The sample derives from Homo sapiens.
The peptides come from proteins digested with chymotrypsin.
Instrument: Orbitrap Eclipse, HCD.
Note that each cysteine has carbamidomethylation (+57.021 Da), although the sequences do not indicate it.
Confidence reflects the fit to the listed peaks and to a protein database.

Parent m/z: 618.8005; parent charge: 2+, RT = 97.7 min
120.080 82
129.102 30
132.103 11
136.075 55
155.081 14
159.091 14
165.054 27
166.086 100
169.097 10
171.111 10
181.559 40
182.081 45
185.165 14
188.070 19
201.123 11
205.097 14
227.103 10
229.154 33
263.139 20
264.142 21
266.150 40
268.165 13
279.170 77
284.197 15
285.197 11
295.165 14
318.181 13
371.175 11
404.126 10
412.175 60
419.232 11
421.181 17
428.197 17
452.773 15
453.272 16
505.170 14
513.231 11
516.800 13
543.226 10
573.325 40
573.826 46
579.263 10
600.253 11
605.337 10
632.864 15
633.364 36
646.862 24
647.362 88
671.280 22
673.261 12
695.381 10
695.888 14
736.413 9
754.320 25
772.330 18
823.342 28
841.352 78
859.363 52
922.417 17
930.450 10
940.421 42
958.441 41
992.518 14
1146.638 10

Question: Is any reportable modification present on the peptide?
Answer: Yes. Reportable: deamidation on N5.

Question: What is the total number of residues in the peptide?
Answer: Residue count: 12.

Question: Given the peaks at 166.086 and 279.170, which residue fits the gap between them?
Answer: Observed 113.084, residue mass 113.084, matched to leucine or isoleucine (L/I).

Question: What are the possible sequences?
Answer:
- GPLCN(+0.98)GATSVLF, high, 98%

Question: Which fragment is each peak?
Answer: 120.080 -> imm(F) | 155.081 -> b2 | 166.086 -> y1 | 268.165 -> b3 | 279.170 -> y2 | 371.175 -> int PLC | 404.126 -> int CN(+0.98)GA | 428.197 -> b4 | 543.226 -> b5 | 600.253 -> b6 | 671.280 -> b7 | 754.320 -> b8-H2O | 772.330 -> b8 | 841.352 -> b9-H2O | 859.363 -> b9 | 940.421 -> b10-H2O | 958.441 -> b10

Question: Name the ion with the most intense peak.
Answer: The signal at m/z 166.086 corresponds to y1, namely the last residue (F), charge 1+.

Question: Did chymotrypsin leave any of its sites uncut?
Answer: 2; cleavage was missed after L3 and L11.

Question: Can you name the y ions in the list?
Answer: y1 and y2.